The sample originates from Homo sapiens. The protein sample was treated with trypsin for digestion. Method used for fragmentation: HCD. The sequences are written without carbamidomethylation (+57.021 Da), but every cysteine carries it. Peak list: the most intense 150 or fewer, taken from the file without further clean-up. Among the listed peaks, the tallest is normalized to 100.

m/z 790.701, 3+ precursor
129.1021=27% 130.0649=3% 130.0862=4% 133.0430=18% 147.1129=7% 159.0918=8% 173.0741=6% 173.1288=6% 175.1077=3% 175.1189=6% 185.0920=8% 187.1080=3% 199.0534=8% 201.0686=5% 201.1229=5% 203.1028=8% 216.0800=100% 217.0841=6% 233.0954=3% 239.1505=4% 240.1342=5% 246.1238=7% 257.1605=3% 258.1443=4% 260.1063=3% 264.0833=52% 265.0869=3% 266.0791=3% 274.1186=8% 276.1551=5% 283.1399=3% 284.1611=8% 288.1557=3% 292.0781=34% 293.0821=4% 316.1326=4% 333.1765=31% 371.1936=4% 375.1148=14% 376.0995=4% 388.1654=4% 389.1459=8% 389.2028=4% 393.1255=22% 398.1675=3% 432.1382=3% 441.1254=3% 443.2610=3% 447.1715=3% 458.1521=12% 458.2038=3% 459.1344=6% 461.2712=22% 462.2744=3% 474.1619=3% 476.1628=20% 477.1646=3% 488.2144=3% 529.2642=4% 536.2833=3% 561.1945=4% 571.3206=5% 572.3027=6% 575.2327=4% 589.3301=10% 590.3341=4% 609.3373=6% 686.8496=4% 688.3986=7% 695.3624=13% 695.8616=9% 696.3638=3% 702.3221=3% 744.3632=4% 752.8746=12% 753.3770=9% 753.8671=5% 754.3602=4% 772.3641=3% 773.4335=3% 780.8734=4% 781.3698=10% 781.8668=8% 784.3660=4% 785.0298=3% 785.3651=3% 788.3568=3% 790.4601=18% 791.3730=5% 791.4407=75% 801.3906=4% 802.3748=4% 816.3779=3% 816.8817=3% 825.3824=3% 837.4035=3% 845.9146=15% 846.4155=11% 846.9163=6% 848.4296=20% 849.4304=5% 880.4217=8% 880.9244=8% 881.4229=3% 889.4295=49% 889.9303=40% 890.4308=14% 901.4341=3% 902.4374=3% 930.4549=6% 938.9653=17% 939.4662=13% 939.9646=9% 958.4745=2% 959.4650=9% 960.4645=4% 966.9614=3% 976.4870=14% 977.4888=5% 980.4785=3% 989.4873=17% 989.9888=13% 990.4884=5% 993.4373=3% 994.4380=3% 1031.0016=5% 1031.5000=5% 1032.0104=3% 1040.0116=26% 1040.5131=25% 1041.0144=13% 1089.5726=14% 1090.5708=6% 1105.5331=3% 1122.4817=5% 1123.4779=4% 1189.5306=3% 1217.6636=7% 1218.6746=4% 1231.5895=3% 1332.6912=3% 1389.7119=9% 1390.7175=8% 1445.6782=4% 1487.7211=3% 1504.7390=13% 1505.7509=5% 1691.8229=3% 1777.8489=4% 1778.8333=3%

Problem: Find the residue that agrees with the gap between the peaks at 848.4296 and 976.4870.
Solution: Between the peaks lies a gap of 128.0574, matching glutamine (Q), for which the residue mass is 128.0586.

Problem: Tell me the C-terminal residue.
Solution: That is lysine (K).

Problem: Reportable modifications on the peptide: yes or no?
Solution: None.

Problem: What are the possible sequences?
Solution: CMTTVSWDGDKLQCVQKGEK
Estimated probability: 99%

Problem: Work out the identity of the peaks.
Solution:
129.10 → y1-H2O
130.09 → y1-NH3
133.04 → a1
147.11 → y1
159.09 → imm. W
173.13 → int. TV-CO
175.11 → int. TT-CO
185.09 → int. TT-H2O
187.11 → int. VS
201.12 → int. TV
203.10 → int. TT
233.10 → int. MT
246.12 → int. SW-CO
257.16 → int. QK
258.14 → y2-H2O
260.11 → int. CV
264.08 → a2
265.09 → a2 isotope
274.12 → int. SW
276.16 → y2
288.16 → int. TVS
292.08 → b2
293.08 → b2 isotope
333.18 → y3
375.11 → b3-H2O
388.17 → int. QCV
389.15 → int. SWD
389.20 → int. TTVS
393.13 → b3
443.26 → y4-H2O
461.27 → y4
462.27 → y4 isotope
474.16 → int. WDGD
476.16 → b4-H2O
477.16 → b4-H2O isotope
488.21 → int. VSWD
536.28 → y9-H2O++
571.32 → y5-H2O
572.30 → y5-NH3
575.23 → b5-H2O
589.33 → y5
590.33 → y5 isotope
609.34 → y10++
686.85 → y12-NH3++
688.40 → y6
695.36 → y12++
695.86 → y12++ isotope
696.36 → y12++ 2nd isotope
744.36 → y13-NH3++
752.87 → y13++
753.38 → y13++ isotope
785.03 → parent-NH3+++
785.37 → parent-NH3+++ isotope
837.40 → y14-NH3++
845.91 → y14++
846.42 → y14++ isotope
846.92 → y14++ 2nd isotope
848.43 → y7
849.43 → y7 isotope
880.42 → y15-H2O++
880.92 → y15-H2O++ isotope
881.42 → y15-H2O++ 2nd isotope
889.43 → y15++
889.93 → y15++ isotope
890.43 → y15++ 2nd isotope
930.45 → y16-NH3++
938.97 → y16++
939.47 → y16++ isotope
939.96 → y16++ 2nd isotope
958.47 → y8-H2O
959.47 → y8-NH3
960.46 → y8-NH3 isotope
976.49 → y8
977.49 → y8 isotope
980.48 → y17-H2O++
989.49 → y17++
989.99 → y17++ isotope
990.49 → y17++ 2nd isotope
1031.00 → y18-H2O++
1031.50 → y18-H2O++ isotope
1032.01 → y18-H2O++ 2nd isotope
1040.01 → y18++
1040.51 → y18++ isotope
1041.01 → y18++ 2nd isotope
1089.57 → y9
1090.57 → y9 isotope
1105.53 → y19++
1217.66 → y10
1218.67 → y10 isotope
1332.69 → y11
1389.71 → y12
1390.72 → y12 isotope
1487.72 → y13-NH3
1504.74 → y13
1505.75 → y13 isotope
1777.85 → y15

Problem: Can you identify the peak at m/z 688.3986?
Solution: m/z 688.3986 = y6; the last 6 residues (VQKGEK), charge 1+.

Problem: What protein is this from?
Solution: Retinol-binding protein 1 (RBP1, P09455), residues 83 to 102.